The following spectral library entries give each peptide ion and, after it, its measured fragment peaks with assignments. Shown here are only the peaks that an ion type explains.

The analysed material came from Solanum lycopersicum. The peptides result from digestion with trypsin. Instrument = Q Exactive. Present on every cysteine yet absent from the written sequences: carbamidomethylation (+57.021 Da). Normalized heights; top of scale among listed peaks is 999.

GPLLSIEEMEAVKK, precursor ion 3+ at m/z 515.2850
127.087 : 782 [a2] | 129.102 : 577 [y1-H2O]
130.086 : 58 [y1-NH3] | 147.113 : 212 [y1]
155.081 : 999 [b2] | 171.112 : 31 [AV internal]
173.129 : 740 [LS-CO internal] | 183.149 : 116 [PL-CO internal]
199.181 : 258 [LL-CO internal] | 201.088 : 41 [EA internal]
201.123 : 259 [LS internal] | 211.145 : 35 [PL internal]
215.139 : 58 [IE-CO internal] | 227.176 : 125 [LL internal]
228.171 : 30 [VK internal] | 240.171 : 163 [a3]
243.134 : 38 [IE internal] | 257.198 : 38 [y2-H2O]
259.093 : 49 [EE internal] | 261.091 : 53 [EM internal]
268.166 : 209 [b3] | 275.208 : 237 [y2]
278.677 : 38 [y5-H2O²⁺] | 296.196 : 133 [LLS-H2O internal]
300.155 : 31 [EAV internal] | 314.207 : 56 [LLS internal]
330.167 : 38 [SIE internal] | 332.126 : 62 [MEA internal]
374.276 : 117 [y3] | 408.716 : 34 [y7-H2O²⁺]
445.313 : 163 [y4] | 473.239 : 65 [y8-H2O²⁺]
574.357 : 237 [y5] | 582.305 : 126 [y10²⁺]
638.850 : 39 [y11²⁺] | 705.396 : 239 [y6]
816.425 : 48 [y7-H2O] | 834.434 : 291 [y7]
945.472 : 151 [y8-H2O] | 963.479 : 520 [y8]
1076.573 : 117 [y9] | 1163.599 : 241 [y10]
Posterior probability: 99%

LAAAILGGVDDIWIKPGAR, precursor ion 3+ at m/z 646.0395
143.081 : 109 [AA internal] | 157.134 : 469 [a2]
159.092 : 98 [Imm-W] | 175.118 : 71 [y1]
185.129 : 814 [b2] | 199.181 : 90 [IL-CO internal]
214.118 : 288 [AAA internal] | 227.176 : 45 [IL internal]
228.134 : 111 [LGG internal] | 256.165 : 949 [b3]
298.211 : 89 [AIL internal] | 299.207 : 374 [a4]
327.203 : 696 [b4] | 329.146 : 99 [GGVD internal]
369.251 : 165 [AAIL internal] | 400.230 : 999 [y4]
412.293 : 165 [a5] | 414.248 : 145 [y7²⁺]
440.287 : 183 [b5] | 528.326 : 631 [y5]
641.410 : 564 [y6] | 663.857 : 106 [y12²⁺]
664.364 : 131 [y12²⁺ 13C] | 692.372 : 401 [y13²⁺]
748.915 : 315 [y14²⁺] | 827.487 : 930 [y7]
940.571 : 272 [y8] | 1055.603 : 202 [y9]
1170.628 : 328 [y10] | 1383.734 : 260 [y13]
Posterior probability: 99%